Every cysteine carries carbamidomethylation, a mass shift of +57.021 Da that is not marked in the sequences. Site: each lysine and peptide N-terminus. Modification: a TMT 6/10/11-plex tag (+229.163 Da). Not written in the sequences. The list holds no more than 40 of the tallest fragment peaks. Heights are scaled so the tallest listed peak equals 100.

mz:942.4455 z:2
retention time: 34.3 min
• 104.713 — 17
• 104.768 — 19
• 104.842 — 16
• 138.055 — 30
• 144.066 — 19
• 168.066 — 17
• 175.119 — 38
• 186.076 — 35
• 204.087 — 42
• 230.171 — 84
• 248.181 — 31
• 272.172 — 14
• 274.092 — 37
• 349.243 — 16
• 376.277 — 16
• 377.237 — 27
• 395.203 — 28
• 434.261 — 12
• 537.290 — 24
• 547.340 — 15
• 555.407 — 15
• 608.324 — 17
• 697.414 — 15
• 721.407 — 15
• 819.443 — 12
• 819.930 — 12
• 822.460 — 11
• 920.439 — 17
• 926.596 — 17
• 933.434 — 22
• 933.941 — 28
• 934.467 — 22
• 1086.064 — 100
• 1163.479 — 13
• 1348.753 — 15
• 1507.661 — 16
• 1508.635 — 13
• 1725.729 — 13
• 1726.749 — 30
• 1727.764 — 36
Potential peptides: {"FGSSITYTCNEGYR": "99%"}
PTMs: only the fixed ones; Theoretical neutral mass: 1882.8723 Da; Precursor mass error: +2.2 ppm; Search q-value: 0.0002; Neutral mass: 1882.876 Da; Order taken from the database: Y7-E11, G12-Y13
Ion assignments: 175.119 = y1, 230.171 = whole tag, 349.243 = a1, 377.237 = b1, 395.203 = y3, 434.261 = b2, 608.324 = b4, 721.407 = b5, 822.460 = b6, 933.434 = parent-H2O 2+, 933.941 = parent-NH3 2+, 1163.479 = y9, 1507.661 = y13

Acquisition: The sample comes from Rattus norvegicus. Recorded for this sample: material: adenohypophysis; multiplexed conditions: negative control and GnRH (gonadorelin) treated. Digestion of the proteins employed trypsin. Instrument: Q Exactive HF, HCD.